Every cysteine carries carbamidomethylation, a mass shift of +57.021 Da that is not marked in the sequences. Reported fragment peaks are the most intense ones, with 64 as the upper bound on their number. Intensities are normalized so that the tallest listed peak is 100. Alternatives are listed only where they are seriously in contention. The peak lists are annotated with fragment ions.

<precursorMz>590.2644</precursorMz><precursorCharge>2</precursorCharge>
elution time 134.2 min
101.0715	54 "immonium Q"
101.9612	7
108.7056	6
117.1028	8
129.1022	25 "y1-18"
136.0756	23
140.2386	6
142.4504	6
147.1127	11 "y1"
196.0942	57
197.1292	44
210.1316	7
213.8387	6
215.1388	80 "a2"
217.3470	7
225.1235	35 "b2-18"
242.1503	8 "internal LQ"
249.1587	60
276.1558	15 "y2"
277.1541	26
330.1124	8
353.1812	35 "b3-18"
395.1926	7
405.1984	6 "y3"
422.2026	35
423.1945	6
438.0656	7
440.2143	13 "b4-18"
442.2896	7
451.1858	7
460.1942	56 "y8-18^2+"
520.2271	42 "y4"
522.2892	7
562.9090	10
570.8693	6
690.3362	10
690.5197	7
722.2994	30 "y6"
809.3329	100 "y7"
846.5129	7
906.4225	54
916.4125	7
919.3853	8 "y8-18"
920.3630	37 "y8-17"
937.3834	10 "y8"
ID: ELQSMADQ[Deamidated]EK
Assignment confidence: 0.99
Modifications: deamidation on Q8
Formula: C47H78N12O21S
Theoretical neutral mass: 1178.5125 Da
Share of listed intensity explained: 56%
Cleavages seen: 7 of 9
Organism: Homo sapiens
Observed mass: 1178.514 Da

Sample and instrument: Taxon: Homo sapiens. Proteins were subjected to digestion with trypsin. Frag. method: HCD.